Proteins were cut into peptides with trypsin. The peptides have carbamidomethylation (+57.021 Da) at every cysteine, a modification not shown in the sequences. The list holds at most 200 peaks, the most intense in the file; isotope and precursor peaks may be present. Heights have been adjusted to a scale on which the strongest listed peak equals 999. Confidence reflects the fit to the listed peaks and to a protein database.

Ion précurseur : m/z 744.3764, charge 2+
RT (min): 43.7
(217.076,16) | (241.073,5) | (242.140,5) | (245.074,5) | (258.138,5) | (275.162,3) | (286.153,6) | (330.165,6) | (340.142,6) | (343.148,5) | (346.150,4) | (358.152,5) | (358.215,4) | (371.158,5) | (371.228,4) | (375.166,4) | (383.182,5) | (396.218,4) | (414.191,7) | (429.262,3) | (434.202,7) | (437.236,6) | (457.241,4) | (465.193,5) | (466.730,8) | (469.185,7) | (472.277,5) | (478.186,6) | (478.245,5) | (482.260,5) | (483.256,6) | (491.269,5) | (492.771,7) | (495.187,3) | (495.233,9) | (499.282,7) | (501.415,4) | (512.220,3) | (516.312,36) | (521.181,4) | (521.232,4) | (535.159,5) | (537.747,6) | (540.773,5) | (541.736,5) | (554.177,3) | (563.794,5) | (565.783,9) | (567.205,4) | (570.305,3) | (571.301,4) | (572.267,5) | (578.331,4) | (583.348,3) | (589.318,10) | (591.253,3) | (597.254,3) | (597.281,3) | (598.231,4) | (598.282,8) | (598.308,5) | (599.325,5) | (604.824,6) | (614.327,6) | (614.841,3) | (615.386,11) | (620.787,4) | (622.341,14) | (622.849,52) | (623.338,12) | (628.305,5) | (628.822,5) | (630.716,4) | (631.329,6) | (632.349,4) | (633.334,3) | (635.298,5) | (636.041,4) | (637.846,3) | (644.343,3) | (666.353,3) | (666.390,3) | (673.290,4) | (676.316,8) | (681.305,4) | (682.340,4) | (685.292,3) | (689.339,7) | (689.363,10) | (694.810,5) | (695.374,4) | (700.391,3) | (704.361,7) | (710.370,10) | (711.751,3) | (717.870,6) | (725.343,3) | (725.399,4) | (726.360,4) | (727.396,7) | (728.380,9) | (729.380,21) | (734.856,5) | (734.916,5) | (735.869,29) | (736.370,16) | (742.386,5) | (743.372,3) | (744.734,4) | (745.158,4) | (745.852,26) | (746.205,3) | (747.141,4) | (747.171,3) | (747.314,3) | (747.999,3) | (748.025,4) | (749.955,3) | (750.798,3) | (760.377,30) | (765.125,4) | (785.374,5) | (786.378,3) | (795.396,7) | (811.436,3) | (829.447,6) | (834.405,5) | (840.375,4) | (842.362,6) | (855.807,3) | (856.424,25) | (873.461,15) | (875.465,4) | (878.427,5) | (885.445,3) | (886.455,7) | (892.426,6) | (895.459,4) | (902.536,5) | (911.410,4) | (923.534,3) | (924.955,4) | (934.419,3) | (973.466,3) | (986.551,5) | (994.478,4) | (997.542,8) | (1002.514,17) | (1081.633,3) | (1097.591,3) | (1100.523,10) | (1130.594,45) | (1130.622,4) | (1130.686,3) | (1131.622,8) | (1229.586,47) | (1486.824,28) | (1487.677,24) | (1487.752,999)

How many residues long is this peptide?
The peptide is 12 residues long.

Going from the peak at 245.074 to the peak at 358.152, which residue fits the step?
It works out to 113.078, which fits leucine or isoleucine (L/I) (residue mass 113.084).

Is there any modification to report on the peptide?
No, none.

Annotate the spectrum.
y4 516.312, y5 631.329, y6 760.377, y7 873.461, y7 2+ 437.236, y8 1002.514, y9 1130.594, y10 2+ 622.341, b2 245.074, b3 358.152, b6 728.380, b9 1100.523, y3-NH3 371.228, y4-NH3 499.282, y7-NH3 856.424, b3-H2O 340.142, b5-H2O 597.281, b6-H2O 710.370, b7-NH3 840.375, b10-H2O 2+ 598.282, a2 217.076, a3 330.165, p-NH3 2+ 735.869, p 1487.752, p-NH3 2+ isotope 736.370

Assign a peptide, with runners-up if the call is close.
DEIKELEDQIQK 99%

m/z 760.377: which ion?
Assignment for m/z 760.377: y6, i.e. the last 6 residues (EDQIQK), charge 1+.

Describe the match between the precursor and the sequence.
Error in ppm: -8.9 (calculated m/z 744.3830).